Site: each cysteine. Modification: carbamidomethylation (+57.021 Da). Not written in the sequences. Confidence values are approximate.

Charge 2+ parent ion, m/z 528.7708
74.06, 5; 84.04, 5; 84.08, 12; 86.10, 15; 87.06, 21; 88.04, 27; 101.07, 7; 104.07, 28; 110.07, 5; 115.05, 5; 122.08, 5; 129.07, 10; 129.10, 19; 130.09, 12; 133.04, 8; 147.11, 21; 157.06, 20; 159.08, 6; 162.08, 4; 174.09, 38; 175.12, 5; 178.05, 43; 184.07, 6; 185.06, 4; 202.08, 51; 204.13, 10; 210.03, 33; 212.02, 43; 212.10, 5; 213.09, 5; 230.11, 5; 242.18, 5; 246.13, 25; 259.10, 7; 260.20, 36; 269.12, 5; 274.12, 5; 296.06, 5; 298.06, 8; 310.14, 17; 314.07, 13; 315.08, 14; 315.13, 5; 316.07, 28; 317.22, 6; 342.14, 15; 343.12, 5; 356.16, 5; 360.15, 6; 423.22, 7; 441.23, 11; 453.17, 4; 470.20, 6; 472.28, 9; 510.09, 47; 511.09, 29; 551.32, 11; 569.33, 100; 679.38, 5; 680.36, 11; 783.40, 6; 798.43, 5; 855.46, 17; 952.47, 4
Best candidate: NSGTQPPDLK (99%)
Molecular formula: C44H73N13O17 | Theoretical neutral mass: 1055.5247 Da | Share of listed intensity explained: 54% | Bonds covered: 7 of 9 | Residues whose order the peaks leave open: N1-S2, P7-D8
Matched peaks:
74.06 Imm-T
84.04 Imm-Q-NH3
84.08 Imm-K-NH3
86.10 Imm-L/I
87.06 a1
88.04 Imm-D
101.07 Imm-Q
129.10 y1-H2O
130.09 y1-NH3
147.11 y1
159.08 internal-GT
174.09 a2
184.07 b2-H2O
185.06 b2-NH3
202.08 b2
212.10 internal-TQ-H2O
213.09 internal-PD
230.11 internal-TQ
242.18 y2-H2O
259.10 b3
260.20 y2
310.14 internal-PPD
342.14 b4-H2O
343.12 b4-NH3
360.15 b4
470.20 b5-H2O
472.28 y4
551.32 y5-H2O
569.33 y5
679.38 y6-H2O
680.36 y6-NH3
798.43 y7
855.46 y8

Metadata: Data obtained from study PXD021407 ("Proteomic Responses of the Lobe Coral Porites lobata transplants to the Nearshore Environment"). Sampled organism(s): Porites lobata. Sample conditions: material: coral fragment; extract: host S9 post-mitochondrial protein fraction, tryptic digest. The sample was digested using trypsin. The peptide ions were fragmented by HCD; the mass spectrometer was Q Exactive.